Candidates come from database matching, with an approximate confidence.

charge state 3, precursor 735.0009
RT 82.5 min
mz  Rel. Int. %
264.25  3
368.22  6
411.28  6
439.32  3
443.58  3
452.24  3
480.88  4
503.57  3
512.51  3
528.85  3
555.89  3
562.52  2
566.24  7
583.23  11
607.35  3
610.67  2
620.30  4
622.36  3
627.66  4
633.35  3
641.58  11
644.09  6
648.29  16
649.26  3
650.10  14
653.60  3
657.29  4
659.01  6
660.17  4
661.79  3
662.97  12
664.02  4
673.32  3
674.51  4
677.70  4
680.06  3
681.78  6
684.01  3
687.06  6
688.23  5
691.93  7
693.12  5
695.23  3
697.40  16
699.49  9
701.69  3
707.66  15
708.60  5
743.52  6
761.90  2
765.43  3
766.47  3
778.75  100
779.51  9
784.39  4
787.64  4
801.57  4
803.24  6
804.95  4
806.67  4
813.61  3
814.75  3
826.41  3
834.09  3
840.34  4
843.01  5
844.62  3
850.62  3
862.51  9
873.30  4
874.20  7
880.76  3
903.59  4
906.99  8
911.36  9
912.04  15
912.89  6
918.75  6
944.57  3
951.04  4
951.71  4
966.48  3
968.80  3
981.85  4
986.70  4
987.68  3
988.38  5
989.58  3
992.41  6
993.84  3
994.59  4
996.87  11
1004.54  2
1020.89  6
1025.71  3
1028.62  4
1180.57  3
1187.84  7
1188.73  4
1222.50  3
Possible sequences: {"YGFC[Trioxidation]EAADQFHVLDEVRR": "90%"}
Modifications: trioxidation on C4
Elemental formula: C95H139N27O32S
Monoisotopic mass: 2201.9800 Da
Precursor mass error: +0.4 ppm
Bonds covered: 5 of 17
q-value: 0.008
From protein: Complement component C8 gamma chain (C8G, P07360)
Protein positions: 185-202
Species: Homo sapiens
Neutral mass: 2201.981 Da
Order not shown by the fragments: Y1-F3, C4-E5, Q9-F10, H11-R18
Peak assignments: y10²⁺ = 650.10, y11²⁺ = 707.66, y13²⁺ = 778.75, b3 = 368.22, b5 = 648.29, b10 = 1180.57, b5 iso1 = 649.26

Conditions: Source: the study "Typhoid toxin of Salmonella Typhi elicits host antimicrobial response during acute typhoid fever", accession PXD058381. Biological source: Homo sapiens. Conditions of this sample: material: blood plasma, immunodepleted of 14 abundant proteins. Cleaved with trypsin. Instrument and fragmentation method: LTQ Orbitrap Elite, CID. MS2 resolution: low (0.5 m/z tolerance).